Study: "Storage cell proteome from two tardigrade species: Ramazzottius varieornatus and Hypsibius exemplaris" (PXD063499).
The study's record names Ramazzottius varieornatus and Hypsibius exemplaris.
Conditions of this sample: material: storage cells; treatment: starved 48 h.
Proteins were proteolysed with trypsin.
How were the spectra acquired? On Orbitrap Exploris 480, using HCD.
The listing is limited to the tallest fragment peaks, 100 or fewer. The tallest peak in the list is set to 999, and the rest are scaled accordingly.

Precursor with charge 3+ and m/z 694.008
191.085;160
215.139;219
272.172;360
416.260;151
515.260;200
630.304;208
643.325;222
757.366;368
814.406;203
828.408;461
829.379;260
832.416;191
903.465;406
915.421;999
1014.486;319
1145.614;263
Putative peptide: EGQGYLIAAYVSANQENPR
Certainty: very high, 99%
Mods: none | Molecular formula: C90H138N26O31 | Calculated mass: 2079.0021 Da | Share of listed intensity explained: 75% | Cleavages seen: 9 of 18 | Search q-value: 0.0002 | Protein's organism: Ramazzottius varieornatus | Measured neutral mass: 2079.002 Da | Residues the ladder does not order: E1-A8, E16-N17, P18-R19
Ion assignments: 272.172: y2; 515.260: y4; 643.325: y5; 757.366: y6; 828.408: y7; 915.421: y8; 1014.486: y9; 832.416: b8; 903.465: b9; 814.406: b8-H2O